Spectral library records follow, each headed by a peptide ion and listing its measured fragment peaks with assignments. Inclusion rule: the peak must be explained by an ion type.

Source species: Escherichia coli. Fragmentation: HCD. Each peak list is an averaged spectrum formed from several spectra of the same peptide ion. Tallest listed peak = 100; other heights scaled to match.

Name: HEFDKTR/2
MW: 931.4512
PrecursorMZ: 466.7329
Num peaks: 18
110.072 100 Imm-H
112.088 8 Imm-R-17
120.081 3 Imm-F
157.109 5 y1-18
158.093 12 y1-17
175.120 52 y1
239.114 24 a2
249.099 13 b2-18
267.109 34 b2
276.168 3 y2
396.168 6 b3-18
404.262 31 y3
519.291 7 y4
529.208 5 b4
649.336 4 y5-17
666.358 52 y5
777.393 4 y6-18
795.402 55 y6
ID confidence: 99%

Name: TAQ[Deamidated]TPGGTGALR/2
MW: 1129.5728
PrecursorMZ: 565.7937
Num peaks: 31
86.098 8 Imm-L/I
145.098 33 a2
155.082 3 b2-18
173.093 45 b2
175.120 8 y1
201.088 4 int(AQ[Deamidated])
203.103 4 int(Q[Deamidated]T-28)
212.104 3 int(PGG)
213.087 10 int(Q[Deamidated]T-18)
230.115 2 int(TGA)
231.098 9 int(Q[Deamidated]T)
274.141 2 a3
284.124 4 b3-18
302.135 22 b3
355.701 2 y8-18(2+)
364.706 39 y8(2+)
385.172 5 b4-18
403.182 8 b4
406.224 3 y9-18(2+)
415.230 7 y9(2+)
416.262 3 y4
470.747 2 y10-18(2+)
517.311 2 y5
556.788 4 parent-18(2+)
574.331 5 y6
631.353 14 y7
711.382 3 y8-17
728.405 100 y8
829.453 16 y9
940.485 4 y10-18
958.496 12 y10
ID confidence: 99%

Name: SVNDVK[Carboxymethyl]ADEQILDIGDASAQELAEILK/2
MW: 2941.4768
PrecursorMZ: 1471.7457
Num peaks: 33
260.197 13 y2
373.280 15 y3
398.167 9 b4-18
416.177 43 b4
497.234 14 b5-18
502.325 19 y4
573.362 22 y5
683.337 8 b6-18
686.445 19 y6
754.370 8 b7-18
815.489 14 y7
943.549 13 y8
1014.589 13 y9
1101.617 22 y10
1126.499 9 b10-18
1172.652 45 y11
1239.590 11 b11-18
1264.169 16 y23(2+)
1264.654 11 y23(2+) M+1
1287.686 14 y12
1344.701 100 y13
1369.697 35 y25-18(2+)
1457.783 55 y14
1462.748 25 parent-18(2+)
1572.810 50 y15
1580.789 8 b14-18
1685.897 59 y16
1798.975 24 y17
1910.003 8 y18-17
1927.036 13 y18
2056.083 17 y19
2171.113 26 y20
2242.146 34 y21
ID confidence: 99%

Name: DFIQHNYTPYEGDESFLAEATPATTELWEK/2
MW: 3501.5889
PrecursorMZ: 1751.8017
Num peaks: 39
110.072 10 Imm-H
147.113 5 y1
252.109 6 int(HN)
258.145 6 y2-18
263.103 9 b2
276.155 8 y2
376.187 7 b3
462.234 36 y3
500.235 10 int(PATTE)
516.217 6 int(HNYT)
575.319 27 y4
613.313 28 a5
641.304 27 b5
704.361 15 y5
727.350 5 a6
755.346 36 b6
805.409 18 y6
890.415 8 a7
906.458 17 y7
918.410 39 b7
977.489 5 y8
991.462 5 a8
1001.448 29 b8-18
1019.457 53 b8
1056.534 6 y9-18
1074.546 100 y9
1175.594 23 y10
1246.631 18 y11
1279.576 6 b10
1375.672 12 y12
1408.617 12 b11
1446.712 14 y13
1559.800 6 y14
1560.794 7 y14 M+1
1580.667 8 b13
1743.282 14 parent-17(2+)
2412.043 5 b21-17
2484.137 4 y22
2485.138 12 y22 M+1
ID confidence: 99%